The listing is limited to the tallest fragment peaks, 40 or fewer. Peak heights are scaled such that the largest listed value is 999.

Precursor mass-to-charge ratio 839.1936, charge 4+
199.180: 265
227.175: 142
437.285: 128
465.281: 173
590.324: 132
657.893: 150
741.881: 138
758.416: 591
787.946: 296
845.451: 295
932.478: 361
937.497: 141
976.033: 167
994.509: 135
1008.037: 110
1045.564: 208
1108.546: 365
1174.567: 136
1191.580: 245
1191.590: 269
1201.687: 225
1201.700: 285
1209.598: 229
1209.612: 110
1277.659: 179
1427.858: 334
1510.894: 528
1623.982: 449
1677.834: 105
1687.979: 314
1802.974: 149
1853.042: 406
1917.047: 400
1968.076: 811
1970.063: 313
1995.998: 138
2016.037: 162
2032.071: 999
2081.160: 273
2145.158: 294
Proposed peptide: IITHPNFNGNTLDNDIM(+15.99)LIK(+28.03)LSSPATLNSR
Chance of being right: 90%
Chemical formula: C146H241N41O47S
Calculated mass: 3352.7449 Da
Precursor error: +0.1 ppm
Share of listed intensity explained: 80%
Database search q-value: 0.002
Protein: Trypsin (P00761)
Protein's organism: Sus scrofa
Observed mass: 3352.745 Da
Residues the ladder does not order: T3-H4, P5-N8, N14-D15, P24-A25, T26-R30
Assigned peaks: 199.180 (a2), 227.175 (b2), 437.285 (a4), 465.281 (b4), 590.324 (y5), 657.893 (y12 2+), 758.416 (y7), 787.946 (y14 2+), 845.451 (y8), 932.478 (y9), 937.497 (b8), 994.509 (b9), 1045.564 (y10), 1108.546 (b10), 1191.590 (b11-H2O), 1201.687 (y11), 1209.598 (b11), 1427.858 (y13), 1510.894 (y14-CH4SO), 1623.982 (y15-CH4SO), 1687.979 (y15), 1853.042 (y17-CH4SO), 1917.047 (y17), 1968.076 (y18-CH4SO), 2032.071 (y18), 2081.160 (y19-CH4SO), 2145.158 (y19)

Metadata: Sample origin: Homo sapiens. Sample details: material: cells; extract: streptavidin pull-down of biotinylated proteins. Peptides were produced with trypsin as the protease. Instrument for these spectra: Q Exactive HF. Peaks come from MaxQuant's processed lists, in which most multiply charged fragments are given as 1+.